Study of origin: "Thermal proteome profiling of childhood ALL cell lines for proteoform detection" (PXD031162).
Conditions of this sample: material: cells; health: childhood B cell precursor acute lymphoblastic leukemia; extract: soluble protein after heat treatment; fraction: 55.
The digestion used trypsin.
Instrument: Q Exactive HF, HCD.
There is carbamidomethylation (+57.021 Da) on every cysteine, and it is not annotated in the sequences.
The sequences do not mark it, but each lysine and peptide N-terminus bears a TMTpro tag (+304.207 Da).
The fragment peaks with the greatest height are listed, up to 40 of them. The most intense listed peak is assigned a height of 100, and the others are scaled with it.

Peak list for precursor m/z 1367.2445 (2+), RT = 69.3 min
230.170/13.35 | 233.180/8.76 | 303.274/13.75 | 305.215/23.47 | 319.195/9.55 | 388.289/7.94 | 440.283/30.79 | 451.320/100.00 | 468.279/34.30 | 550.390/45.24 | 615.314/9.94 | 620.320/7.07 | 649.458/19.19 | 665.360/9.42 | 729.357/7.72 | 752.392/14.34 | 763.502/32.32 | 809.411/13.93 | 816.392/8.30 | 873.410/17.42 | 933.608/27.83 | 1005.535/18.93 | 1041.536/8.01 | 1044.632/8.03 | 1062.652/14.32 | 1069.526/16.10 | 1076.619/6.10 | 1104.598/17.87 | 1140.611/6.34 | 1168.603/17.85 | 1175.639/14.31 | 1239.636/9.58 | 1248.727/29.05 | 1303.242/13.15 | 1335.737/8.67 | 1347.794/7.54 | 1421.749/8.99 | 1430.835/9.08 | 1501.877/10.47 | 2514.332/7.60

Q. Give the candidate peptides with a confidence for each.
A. YM[Oxidation]NSGPVVAM[Oxidation]VWEGLNVVK
Chance of being right: 90%

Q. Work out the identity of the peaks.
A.
whole tag 305.215
a1 440.283
y1 451.320
b1 468.279
y2 550.390
b2 615.314
y3 649.458
b3-CH4SO 665.360
b3 729.357
b4-CH4SO 752.392
y4 763.502
b5-CH4SO 809.411
b4 816.392
b5 873.410
y6 933.608
b7-CH4SO 1005.535
a7 1041.536
y7-H2O 1044.632
y7 1062.652
b7 1069.526
b8-CH4SO 1104.598
a8 1140.611
b8 1168.603
b9-CH4SO 1175.639
b9 1239.636
y8 1248.727
y9 1347.794
b11-CH4SO 1421.749
y10-CH4SO 1430.835
y11-CH4SO 1501.877

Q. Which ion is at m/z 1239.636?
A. m/z 1239.636 represents b9, namely the first 9 residues (YMNSGPVVA), charge 1+.